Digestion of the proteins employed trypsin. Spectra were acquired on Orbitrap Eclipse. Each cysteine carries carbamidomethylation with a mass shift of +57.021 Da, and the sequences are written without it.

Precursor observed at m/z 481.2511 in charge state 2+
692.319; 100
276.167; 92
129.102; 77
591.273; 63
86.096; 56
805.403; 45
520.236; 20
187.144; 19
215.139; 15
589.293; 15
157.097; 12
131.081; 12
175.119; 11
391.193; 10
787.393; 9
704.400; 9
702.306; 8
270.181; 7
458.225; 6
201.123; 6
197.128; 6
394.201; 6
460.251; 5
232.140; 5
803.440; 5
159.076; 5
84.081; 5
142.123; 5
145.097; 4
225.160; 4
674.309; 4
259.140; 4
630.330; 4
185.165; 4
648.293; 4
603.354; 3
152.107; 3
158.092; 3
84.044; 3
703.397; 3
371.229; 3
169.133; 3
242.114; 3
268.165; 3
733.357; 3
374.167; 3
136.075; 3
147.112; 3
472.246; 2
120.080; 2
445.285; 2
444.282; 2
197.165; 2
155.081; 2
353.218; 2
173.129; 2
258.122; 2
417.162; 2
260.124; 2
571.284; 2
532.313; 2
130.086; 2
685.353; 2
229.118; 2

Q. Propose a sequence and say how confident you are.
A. GVLTAEDTR
Confidence: almost certain, 99%
Close rivals: none

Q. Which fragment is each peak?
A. 84.04 (Imm-E-H2O) | 86.10 (Imm-L/I) | 129.10 (a2) | 157.10 (b2) | 158.09 (y1-NH3) | 175.12 (y1) | 187.14 (int(LT-CO)) | 197.13 (int(LT-H2O)) | 215.14 (int(LT)) | 259.14 (y2-NH3) | 270.18 (b3) | 276.17 (y2) | 353.22 (b4-H2O) | 371.23 (b4) | 374.17 (y3-NH3) | 391.19 (y3) | 394.20 (y7-H2O 2+) | 417.16 (int(TAED)) | 472.25 (precursor-H2O 2+) | 520.24 (y4) | 591.27 (y5) | 674.31 (y6-H2O) | 692.32 (y6) | 805.40 (y7)

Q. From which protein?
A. (S)-2-hydroxy-acid oxidase (KIW84_010118, A0A9D5B9C1, Pisum sativum), residues 231 to 239.

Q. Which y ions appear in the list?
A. y1, y2, y3, y4, y5, y6 and y7.

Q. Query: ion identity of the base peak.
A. The m/z 692.319 peak is y6, meaning the last 6 residues (TAEDTR), charge 1+.

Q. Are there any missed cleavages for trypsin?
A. None present.